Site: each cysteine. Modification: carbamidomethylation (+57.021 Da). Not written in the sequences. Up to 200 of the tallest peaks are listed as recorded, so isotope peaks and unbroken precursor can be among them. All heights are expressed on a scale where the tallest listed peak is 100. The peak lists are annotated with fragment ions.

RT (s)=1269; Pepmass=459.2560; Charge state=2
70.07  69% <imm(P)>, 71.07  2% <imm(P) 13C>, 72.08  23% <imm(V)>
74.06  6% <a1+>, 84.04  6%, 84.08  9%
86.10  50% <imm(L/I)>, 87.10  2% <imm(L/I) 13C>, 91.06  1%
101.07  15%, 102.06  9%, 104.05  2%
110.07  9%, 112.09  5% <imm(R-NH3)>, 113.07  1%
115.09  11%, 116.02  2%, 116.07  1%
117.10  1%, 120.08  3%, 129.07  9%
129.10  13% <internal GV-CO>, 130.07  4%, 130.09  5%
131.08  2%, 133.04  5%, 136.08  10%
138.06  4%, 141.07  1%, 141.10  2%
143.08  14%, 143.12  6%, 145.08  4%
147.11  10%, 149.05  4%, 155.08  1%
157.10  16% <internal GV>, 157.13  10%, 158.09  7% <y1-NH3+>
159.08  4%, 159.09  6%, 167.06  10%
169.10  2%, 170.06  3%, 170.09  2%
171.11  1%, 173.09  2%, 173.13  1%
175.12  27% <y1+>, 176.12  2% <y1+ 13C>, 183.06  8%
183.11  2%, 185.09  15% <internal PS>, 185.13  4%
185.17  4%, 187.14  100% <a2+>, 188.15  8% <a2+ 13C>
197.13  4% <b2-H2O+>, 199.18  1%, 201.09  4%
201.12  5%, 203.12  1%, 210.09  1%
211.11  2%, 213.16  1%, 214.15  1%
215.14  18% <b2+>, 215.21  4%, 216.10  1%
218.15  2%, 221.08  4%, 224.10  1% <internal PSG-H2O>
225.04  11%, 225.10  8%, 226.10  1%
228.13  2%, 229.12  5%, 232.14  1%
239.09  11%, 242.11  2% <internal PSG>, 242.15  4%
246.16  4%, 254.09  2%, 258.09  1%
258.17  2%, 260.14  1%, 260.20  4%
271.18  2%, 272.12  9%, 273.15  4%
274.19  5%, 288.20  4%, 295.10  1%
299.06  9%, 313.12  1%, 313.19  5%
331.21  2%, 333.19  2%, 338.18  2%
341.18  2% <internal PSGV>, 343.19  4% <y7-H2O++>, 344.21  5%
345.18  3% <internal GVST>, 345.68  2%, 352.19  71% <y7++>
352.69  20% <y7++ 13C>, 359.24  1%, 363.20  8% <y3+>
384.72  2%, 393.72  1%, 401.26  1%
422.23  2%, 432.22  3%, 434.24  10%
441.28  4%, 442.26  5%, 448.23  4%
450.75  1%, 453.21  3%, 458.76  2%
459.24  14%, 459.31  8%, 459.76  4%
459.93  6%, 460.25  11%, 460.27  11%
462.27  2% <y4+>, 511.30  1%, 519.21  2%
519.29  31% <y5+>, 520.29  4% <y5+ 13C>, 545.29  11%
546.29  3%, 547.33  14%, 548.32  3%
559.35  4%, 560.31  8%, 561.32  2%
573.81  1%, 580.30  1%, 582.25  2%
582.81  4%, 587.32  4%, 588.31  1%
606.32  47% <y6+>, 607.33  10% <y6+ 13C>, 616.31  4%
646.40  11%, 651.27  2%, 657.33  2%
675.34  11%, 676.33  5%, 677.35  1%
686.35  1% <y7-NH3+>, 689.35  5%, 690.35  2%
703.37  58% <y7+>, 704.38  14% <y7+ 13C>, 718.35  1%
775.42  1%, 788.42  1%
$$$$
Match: TLPSGVSTR, secure, 99%
Mods: none; Elemental formula: C38H68N12O14; Monoisotopic mass: 916.4978 Da; Precursor mass error: -0.4 ppm; Intensity explained: 54%; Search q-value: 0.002; Protein match: Uncharacterized protein (FRAAL5775, Q0RDQ9); Residues: 60-68; Measured neutral mass: 916.497 Da; Order not shown by the fragments: T1-L2, S7-T8

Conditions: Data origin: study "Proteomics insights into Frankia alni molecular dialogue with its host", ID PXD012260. Sample source (organism): Frankia alni ACN14a. Sample conditions: strain: ACN14a. The digest was prepared with trypsin. Tandem mass spectra were obtained on Q Exactive.